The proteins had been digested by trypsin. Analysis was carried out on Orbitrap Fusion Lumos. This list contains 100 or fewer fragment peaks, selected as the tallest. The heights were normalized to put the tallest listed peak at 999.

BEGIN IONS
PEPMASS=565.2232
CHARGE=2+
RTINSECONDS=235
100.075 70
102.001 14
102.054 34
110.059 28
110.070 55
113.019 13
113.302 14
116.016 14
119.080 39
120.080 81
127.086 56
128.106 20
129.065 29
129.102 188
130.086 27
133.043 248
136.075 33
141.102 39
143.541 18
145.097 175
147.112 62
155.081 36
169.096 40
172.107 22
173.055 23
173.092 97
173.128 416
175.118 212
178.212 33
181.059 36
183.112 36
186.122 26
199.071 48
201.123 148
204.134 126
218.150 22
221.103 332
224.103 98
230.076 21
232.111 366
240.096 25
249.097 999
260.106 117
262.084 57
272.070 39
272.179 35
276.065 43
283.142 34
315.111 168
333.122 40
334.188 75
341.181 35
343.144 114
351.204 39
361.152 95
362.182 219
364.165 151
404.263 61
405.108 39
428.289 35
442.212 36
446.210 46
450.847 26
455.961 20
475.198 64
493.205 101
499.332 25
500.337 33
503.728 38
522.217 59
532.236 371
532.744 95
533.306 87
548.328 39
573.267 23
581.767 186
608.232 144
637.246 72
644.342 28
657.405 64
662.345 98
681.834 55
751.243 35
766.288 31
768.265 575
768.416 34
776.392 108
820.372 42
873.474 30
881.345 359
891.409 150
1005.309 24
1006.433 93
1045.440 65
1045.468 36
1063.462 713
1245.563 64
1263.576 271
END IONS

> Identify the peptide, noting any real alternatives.
(pyro)-QHIC(cam)DEC(cam)GK
Certainty: very strong

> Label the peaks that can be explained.
102.054 [imm(E)]; 110.070 [imm(H)]; 129.102 [y1-H2O]; 130.086 [y1-NH3]; 133.043 [imm(C(cam))]; 147.112 [y1]; 186.122 [y2-H2O]; 204.134 [y2]; 221.103 [a2]; 249.097 [b2]; 334.188 [a3]; 362.182 [b3]; 364.165 [y3]; 405.108 [internal-C(cam)DE]; 475.198 [y4-H2O]; 493.205 [y4]; 522.217 [b4]; 608.232 [y5]; 637.246 [b5]; 751.243 [y6-NH3]; 766.288 [b6]; 768.265 [y6]; 881.345 [y7]

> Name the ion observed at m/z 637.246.
Peak m/z 637.246 -> b5: the first 5 residues (QHICD), charge 1+.

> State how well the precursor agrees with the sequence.
The calculated m/z is 565.2237, so the error is -0.9 ppm.

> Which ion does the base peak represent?
m/z 249.097, ion b2, the first 2 residues (QH), charge 1+.

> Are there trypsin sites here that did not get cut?
Zero.